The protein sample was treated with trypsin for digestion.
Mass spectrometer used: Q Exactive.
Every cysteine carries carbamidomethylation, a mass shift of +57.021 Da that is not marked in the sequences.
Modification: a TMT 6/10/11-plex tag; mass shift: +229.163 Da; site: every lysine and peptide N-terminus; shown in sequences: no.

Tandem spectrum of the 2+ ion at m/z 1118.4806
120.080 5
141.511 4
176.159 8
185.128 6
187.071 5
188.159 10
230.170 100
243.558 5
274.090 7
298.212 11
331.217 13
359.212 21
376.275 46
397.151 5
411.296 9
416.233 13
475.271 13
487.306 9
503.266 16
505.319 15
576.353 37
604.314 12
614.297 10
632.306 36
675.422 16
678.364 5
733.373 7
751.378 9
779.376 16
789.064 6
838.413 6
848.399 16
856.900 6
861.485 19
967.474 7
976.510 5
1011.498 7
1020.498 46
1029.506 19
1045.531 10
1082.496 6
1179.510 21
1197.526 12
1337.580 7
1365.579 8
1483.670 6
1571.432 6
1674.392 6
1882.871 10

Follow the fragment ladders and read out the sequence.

Neutral precursor mass: 2234.947 Da, from m/z 1118.4806 at charge 2+.

Starting from water plus a proton (19.018), the y series reads from the C-terminus:
y1 376.275: +357.257 = K(+229.16)
y2 505.319: +129.044 = E
y3 576.353: +71.034 = A
y4 675.422: +99.069 = V
y ion 861.485: +186.063 = a gap (could be W, or A + D, or E + G, in either order)
y ion 976.510: +115.025 = D
Subtracting the last y ion from MH+: 1259.44 = a stretch that the mass alone does not identify

Here is the b series, read from the N-terminus and starting from a proton (1.007):
b1 359.212: +358.205 = E with the terminal +229.16
b2 416.233: +57.021 = G
b3 503.266: +87.033 = S
b4 632.306: +129.040 = E
b5 779.376: +147.070 = F

From b 779.376, y 976.510 and the neutral mass: 481.08 = a stretch that the mass alone does not identify

What the steps support is EGSEF[gap 481.08]D[gap 186.063]VAEK; they leave the rest open.

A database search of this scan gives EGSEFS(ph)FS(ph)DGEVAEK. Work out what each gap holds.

481.08: S(ph)FS(ph), 481.065 by calculation
186.063: GE, 186.064 by calculation
Peptide mass: 2234.943 Da (calculated).

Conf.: 0.99
Ions assigned:
F immonium 120.080
internal GE 187.071
intact tag 230.170
a1 331.217
b1 359.212
y1 376.275
b2 416.233
a3 475.271
y2-H2O 487.306
b3 503.266
y2 505.319
y3 576.353
a4 604.314
b4-H2O 614.297
b4 632.306
y4 675.422
a5 751.378
b5 779.376
b6-H3PO4 848.399
y6 861.485
y7 976.510
y8-H3PO4 1045.531